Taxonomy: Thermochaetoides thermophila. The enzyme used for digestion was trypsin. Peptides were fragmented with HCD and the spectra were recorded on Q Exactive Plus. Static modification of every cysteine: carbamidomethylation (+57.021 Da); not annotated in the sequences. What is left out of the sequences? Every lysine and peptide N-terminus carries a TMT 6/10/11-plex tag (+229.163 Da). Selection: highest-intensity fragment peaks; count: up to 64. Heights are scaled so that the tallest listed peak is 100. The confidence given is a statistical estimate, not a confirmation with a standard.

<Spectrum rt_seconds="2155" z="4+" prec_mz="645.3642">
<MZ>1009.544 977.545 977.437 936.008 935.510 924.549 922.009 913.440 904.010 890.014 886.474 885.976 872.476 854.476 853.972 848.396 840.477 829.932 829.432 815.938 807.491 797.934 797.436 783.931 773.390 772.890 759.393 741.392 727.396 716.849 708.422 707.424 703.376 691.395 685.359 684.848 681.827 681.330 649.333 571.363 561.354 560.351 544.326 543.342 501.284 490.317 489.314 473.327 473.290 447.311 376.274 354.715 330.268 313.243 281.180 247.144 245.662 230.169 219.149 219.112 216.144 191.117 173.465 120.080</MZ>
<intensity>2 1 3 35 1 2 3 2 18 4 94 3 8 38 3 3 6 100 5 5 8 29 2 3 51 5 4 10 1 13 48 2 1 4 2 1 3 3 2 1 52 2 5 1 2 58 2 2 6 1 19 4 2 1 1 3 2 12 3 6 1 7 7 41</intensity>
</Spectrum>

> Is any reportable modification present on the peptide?
Yes. Present: oxidation on M1.

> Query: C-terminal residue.
K (lysine).

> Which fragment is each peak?
b12++ = 829.93, b13++ = 886.47, y2 = 490.32, y3 = 561.35, b11++ = 773.39, y4 = 708.42, imm(F) = 120.08, b14++ = 936.01, y1 = 376.27, b10++ = 716.85, tag ion = 230.17, y5 = 807.49, internal FA-CO = 191.12, internal FA = 219.11, y2-NH3 = 473.29, y3-NH3 = 544.33, y4-NH3 = 691.40, y4++ = 354.72, internal VF-CO = 219.15, internal VF = 247.14, b9++ isotope = 681.83, b6 = 977.44, b5 = 848.40, b9++ = 681.33, y2++ = 245.66, b15++ = 1009.54, b6-CH4SO = 913.44, y3++ = 281.18, y3-H2O = 543.34

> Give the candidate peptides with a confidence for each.
M[Oxidation]LNEDELRDALLLVFANK 99%